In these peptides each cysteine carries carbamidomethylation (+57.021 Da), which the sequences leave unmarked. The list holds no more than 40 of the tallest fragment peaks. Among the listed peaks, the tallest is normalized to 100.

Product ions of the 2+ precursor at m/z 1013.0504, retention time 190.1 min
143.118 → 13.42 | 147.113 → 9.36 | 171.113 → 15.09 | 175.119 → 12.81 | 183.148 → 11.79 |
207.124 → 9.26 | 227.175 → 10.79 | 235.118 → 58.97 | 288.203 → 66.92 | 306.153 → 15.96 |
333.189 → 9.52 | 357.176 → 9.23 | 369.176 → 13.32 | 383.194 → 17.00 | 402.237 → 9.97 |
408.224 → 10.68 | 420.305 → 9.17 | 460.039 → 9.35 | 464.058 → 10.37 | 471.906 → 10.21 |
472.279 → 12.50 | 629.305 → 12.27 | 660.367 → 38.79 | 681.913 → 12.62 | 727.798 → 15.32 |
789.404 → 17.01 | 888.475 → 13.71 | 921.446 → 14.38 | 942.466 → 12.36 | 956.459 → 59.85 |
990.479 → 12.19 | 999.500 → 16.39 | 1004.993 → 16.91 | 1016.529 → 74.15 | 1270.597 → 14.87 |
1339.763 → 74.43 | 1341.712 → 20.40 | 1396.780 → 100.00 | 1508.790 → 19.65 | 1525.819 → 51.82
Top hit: AVESLEGPLLQVEGLSDLR 0.99
Mods: none
Intensity explained: 58%
Bond coverage: 10 of 18
Protein match: Exocyst complex component 4 (EXOC4, Q96A65)
Location: 160-178
Precursor neutral mass: 2024.086 Da
Residues whose order the peaks leave open: A1-V2, E3-L5, P8-L10, G14-D17
What each peak is: 143.12 (a2); 171.11 (b2); 175.12 (y1); 227.18 (internal LL); 288.20 (y2); 357.18 (internal QVE); 369.18 (b4-H2O); 660.37 (y6); 789.40 (y7); 888.48 (y8); 999.50 (y9-NH3); 1016.53 (y9); 1339.76 (y12); 1396.78 (y13); 1508.79 (y14-NH3); 1525.82 (y14)

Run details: Organism of origin: Homo sapiens. Sample details: strain: K562; treatment: none (nuclear proteome); extract: nuclear extract, FASP digest; method: label-free, SAX fractionation; fraction: SAX pH 3. Method used for fragmentation: HCD.